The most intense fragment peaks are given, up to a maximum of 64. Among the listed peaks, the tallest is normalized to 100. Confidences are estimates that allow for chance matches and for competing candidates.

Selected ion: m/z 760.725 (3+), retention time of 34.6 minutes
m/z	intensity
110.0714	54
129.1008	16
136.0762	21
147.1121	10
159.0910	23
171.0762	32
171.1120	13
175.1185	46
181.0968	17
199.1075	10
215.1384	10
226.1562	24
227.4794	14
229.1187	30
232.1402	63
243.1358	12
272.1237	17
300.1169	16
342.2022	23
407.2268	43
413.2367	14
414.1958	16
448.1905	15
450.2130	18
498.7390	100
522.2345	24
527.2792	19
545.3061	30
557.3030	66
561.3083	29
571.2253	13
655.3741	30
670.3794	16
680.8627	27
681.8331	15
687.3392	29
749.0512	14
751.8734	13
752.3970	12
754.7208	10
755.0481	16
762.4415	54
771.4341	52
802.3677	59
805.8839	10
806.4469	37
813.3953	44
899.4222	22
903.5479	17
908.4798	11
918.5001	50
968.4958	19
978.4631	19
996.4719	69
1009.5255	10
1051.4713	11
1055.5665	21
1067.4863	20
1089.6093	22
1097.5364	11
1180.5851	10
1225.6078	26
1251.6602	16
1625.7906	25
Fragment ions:
- 175.12: y1
- 232.14: y2
- 557.30: y5
- 670.38: y6
- 771.43: y7
- 918.50: y8
- 1055.57: y9
- 1625.79: y14
- 813.40: y14²⁺
- 226.16: b2
- 655.37: b6
- 968.50: b9
- 1097.54: b10
- 1225.61: b11
- 681.83: b12²⁺
- 805.88: b14²⁺
- 199.11: b4-NH3²⁺
- 754.72: parent-H2O³⁺
- 755.05: parent-NH3³⁺
- 414.20: internal PTSQ
- 527.28: internal PTSQI
- 110.07: Imm-H
Hits:
- KPTSQIPESEQHFTLPLDGR (prob. 0.99)
Modified residues: none
Bond coverage: 11 of 19
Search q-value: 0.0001
Protein: MYB binding protein 1a (MYBBP1A, E1BKX3)
Taxon: Bos taurus
Order taken from the database: K1-P2, T3-I6, P7-S9, P16-D18

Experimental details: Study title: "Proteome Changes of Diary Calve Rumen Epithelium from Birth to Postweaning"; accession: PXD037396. The sample comes from Bos taurus. Proteins were proteolysed with trypsin. Fragmentation by HCD; spectra measured on Q Exactive HF.